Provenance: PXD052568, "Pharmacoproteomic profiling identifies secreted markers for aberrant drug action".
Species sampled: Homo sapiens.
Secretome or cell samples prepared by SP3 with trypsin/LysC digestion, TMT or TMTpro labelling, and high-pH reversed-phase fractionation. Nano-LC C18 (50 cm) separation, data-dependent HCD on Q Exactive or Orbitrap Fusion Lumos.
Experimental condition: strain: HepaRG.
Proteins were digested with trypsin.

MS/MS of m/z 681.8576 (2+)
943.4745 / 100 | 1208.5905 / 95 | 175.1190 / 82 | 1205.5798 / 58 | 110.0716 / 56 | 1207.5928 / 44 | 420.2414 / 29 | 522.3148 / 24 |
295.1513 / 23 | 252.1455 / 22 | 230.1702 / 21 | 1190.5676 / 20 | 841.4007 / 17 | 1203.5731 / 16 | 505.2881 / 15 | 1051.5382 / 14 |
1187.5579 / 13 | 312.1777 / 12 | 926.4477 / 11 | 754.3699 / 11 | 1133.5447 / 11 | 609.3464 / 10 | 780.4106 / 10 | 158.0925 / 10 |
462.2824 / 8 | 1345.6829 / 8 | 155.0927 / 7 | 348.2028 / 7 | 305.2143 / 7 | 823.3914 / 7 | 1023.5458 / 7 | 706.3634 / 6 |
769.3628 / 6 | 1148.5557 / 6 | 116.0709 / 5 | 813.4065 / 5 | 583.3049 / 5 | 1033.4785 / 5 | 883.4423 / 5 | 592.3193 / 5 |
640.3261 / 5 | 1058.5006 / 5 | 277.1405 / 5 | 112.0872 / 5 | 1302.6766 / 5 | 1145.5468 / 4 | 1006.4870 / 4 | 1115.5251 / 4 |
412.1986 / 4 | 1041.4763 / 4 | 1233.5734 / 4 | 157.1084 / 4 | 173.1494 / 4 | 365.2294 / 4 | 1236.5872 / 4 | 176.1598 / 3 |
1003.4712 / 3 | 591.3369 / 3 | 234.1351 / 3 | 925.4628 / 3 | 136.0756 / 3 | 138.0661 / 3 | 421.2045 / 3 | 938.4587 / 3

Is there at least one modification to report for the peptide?
Yes, the peptide bears a TMTpro tag on the N-terminus.

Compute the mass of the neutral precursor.
1361.701 Da, i.e. (m/z − 1.00728) × 2.

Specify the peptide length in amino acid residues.
A total of 9 residues.

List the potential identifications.
(+304.21)-DYGNSPLHR
Posterior probability: 0.99

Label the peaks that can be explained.
imm H 110.0716
imm R-NH3 112.0872
imm Y 136.0756
y_1-H2O 157.1084
y_1-NH3 158.0925
y_1 175.1190
y_2-NH3 295.1513
intact tag 305.2143
y_2 312.1777
int(PLH) 348.2028
b_1 420.2414
y_4-NH3 505.2881
y_4 522.3148
b_2 583.3049
y_5-H2O 591.3369
y_5-NH3 592.3193
y_5 609.3464
b_3 640.3261
y_6-NH3 706.3634
b_4 754.3699
y_7 780.4106
a_5 813.4065
b_5-H2O 823.3914
b_5 841.4007
y_8-H2O 925.4628
y_8-NH3 926.4477
b_6 938.4587
y_8 943.4745
a_7 1023.5458
b_7 1051.5382

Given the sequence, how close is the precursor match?
The deviation from the calculated m/z of 681.8579 is -0.4 ppm.